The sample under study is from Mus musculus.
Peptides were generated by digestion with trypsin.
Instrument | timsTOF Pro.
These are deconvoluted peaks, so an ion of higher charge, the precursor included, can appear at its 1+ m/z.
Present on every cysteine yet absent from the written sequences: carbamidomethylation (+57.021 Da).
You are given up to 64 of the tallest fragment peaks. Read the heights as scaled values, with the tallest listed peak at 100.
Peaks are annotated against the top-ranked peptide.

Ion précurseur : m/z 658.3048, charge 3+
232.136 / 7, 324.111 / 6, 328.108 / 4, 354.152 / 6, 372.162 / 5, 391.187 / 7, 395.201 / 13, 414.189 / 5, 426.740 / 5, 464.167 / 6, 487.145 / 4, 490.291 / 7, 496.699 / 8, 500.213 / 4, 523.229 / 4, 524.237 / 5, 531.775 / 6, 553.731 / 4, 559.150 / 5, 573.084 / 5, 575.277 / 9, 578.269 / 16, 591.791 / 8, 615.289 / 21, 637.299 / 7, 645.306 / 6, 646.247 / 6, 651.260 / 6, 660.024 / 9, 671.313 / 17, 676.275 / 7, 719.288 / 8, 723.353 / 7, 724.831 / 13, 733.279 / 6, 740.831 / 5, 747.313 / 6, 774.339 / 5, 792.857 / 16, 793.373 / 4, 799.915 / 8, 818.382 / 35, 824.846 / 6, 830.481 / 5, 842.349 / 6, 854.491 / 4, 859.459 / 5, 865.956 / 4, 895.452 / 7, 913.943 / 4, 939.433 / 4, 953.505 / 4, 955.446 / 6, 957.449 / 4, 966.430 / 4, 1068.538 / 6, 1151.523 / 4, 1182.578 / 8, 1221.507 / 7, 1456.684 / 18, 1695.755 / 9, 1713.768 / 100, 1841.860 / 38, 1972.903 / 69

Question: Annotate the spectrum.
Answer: y2 at 232.14 | y3 at 395.20 | y4 at 524.24 | y5 at 671.31 | y6 at 818.38 | y7 at 955.45 | y8 at 1068.54 | y9 at 1182.58 | y9 2+ at 591.79 | y12 2+ at 792.86 | y13 at 1713.77 | y14 at 1841.86 | b9 2+ at 578.27 | y13-H2O at 1695.76 | b3-NH3 at 372.16 | b4-H2O at 500.21 | p at 1972.90

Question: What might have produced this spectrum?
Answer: MKEESWNIHFFEYGR (prob. 0.99)

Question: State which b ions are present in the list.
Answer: b9.

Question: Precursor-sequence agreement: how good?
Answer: With a calculated m/z of 658.3052, the error comes to -0.6 ppm.

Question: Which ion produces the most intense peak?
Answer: What appears at m/z 1713.768 is y13, namely the last 13 residues (EESWNIHFFEYGR), charge 1+.